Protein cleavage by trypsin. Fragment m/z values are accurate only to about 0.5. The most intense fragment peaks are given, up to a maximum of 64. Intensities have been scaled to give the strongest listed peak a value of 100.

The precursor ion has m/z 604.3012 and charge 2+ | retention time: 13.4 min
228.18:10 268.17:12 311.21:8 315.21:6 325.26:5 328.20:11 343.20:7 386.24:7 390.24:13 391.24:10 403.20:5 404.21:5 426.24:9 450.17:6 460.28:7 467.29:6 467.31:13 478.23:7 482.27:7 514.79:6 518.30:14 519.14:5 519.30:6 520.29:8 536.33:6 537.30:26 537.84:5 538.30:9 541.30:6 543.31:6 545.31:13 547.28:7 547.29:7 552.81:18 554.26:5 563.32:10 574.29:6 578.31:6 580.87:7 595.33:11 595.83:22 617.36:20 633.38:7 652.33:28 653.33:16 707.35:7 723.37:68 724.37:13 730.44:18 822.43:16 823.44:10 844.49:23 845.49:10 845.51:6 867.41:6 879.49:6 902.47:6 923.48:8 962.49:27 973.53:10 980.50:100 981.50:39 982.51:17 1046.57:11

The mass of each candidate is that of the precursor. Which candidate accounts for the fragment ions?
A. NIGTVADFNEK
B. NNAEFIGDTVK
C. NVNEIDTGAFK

The peptide is NIGTVADFNEK (A). Series b and y, matched ions: 10 for A, 4 for B and 2 for C.

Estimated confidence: 99%
Peaks accounted for:
228.18  b2
268.17  b3-NH3
386.24  b4
390.24  y3
467.31  b5-H2O
520.29  y4-NH3
537.30  y4
547.29  y10^2+
595.33  precursor-H2O^2+
652.33  y5
723.37  y6
724.37  y6 13C
822.43  y7
823.44  y7 13C
923.48  y8
962.49  y9-H2O
980.50  y9
981.50  y9 13C